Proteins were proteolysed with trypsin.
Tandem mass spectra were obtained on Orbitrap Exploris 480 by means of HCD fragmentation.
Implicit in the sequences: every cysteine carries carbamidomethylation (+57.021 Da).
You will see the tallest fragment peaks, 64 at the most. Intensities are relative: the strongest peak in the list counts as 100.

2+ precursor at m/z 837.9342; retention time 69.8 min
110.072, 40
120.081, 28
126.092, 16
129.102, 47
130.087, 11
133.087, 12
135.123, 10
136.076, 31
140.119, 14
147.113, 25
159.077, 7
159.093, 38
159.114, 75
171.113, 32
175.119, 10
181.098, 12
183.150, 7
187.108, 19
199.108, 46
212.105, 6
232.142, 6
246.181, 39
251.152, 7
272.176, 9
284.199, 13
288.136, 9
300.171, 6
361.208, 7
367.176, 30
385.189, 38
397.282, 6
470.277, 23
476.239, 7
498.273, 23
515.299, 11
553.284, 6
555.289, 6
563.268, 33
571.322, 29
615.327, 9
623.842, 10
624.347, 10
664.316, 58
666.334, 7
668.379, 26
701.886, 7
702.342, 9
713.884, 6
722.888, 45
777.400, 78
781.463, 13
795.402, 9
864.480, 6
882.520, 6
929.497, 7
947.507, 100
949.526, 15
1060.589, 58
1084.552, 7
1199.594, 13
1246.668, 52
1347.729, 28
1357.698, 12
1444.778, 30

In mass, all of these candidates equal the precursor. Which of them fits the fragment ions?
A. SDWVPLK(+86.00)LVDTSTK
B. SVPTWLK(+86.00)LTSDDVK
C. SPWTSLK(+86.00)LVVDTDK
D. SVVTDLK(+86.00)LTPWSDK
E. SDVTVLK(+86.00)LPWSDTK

SVPTWLK(+86.00)LTSDDVK, candidate B.

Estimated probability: 0.99
Peak identities: 129.10 -> y(1)-H2O, 130.09 -> y(1)-NH3, 147.11 -> y(1), 159.09 -> Imm-W, 159.11 -> a(2), 187.11 -> b(2), 246.18 -> y(2), 361.21 -> y(3), 367.18 -> internal PTW-H2O, 385.19 -> internal PTW, 476.24 -> y(4), 498.27 -> internal PTWL, 563.27 -> y(5), 664.32 -> y(6), 777.40 -> y(7)